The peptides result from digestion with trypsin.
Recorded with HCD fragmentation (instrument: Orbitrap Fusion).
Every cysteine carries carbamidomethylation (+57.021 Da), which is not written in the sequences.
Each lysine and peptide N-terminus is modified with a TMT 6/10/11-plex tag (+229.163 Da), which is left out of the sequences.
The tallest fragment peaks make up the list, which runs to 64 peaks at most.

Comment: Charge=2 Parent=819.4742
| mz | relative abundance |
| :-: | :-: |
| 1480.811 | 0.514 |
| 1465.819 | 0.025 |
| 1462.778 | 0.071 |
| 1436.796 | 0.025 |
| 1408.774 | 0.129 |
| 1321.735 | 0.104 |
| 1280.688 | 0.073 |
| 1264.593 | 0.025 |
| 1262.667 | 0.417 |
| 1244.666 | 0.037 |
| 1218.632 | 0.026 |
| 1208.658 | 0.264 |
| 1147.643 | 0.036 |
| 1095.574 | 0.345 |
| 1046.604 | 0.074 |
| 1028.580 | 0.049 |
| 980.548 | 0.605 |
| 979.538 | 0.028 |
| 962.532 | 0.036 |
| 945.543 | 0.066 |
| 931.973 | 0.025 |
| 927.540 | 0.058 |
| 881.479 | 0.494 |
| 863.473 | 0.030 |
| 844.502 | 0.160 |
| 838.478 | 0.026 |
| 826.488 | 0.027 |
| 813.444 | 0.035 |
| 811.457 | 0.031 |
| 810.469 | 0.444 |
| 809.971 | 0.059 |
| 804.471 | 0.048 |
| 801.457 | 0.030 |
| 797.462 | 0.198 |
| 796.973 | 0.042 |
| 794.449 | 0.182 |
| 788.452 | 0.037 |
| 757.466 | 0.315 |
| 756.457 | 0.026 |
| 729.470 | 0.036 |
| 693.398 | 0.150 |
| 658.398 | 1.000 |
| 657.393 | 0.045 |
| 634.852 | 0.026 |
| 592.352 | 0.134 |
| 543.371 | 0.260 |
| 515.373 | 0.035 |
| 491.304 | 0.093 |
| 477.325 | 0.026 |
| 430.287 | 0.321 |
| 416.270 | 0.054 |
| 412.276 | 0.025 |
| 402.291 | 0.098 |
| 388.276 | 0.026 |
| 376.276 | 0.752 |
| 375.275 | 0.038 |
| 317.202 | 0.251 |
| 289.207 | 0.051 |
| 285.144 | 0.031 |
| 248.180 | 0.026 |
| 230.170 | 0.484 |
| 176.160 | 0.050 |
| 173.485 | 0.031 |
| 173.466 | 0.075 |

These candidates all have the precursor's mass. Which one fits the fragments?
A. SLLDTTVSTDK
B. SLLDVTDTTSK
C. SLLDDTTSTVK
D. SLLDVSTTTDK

Chosen: D (SLLDVSTTTDK). Matched ions (b and y): 14 for A, 12 for B, 10 for C and 20 for D.

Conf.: 99%
Peak identities:
intact tag	230.170
a1	289.207
b1	317.202
y1	376.276
a2	402.291
b2-H2O	412.276
b2	430.287
y2	491.304
a3	515.373
b3	543.371
y3	592.352
b4	658.398
y4	693.398
a5	729.470
b5	757.466
y5	794.449
precursor-H2O++	810.469
b6-H2O	826.488
b6	844.502
y6-H2O	863.473
y6	881.479
b7-H2O	927.540
b7	945.543
y7-H2O	962.532
y7	980.548
b8-H2O	1028.580
b8	1046.604
y8	1095.574
b9	1147.643
y9	1208.658
b10-H2O	1244.666
b10	1262.667
y10	1321.735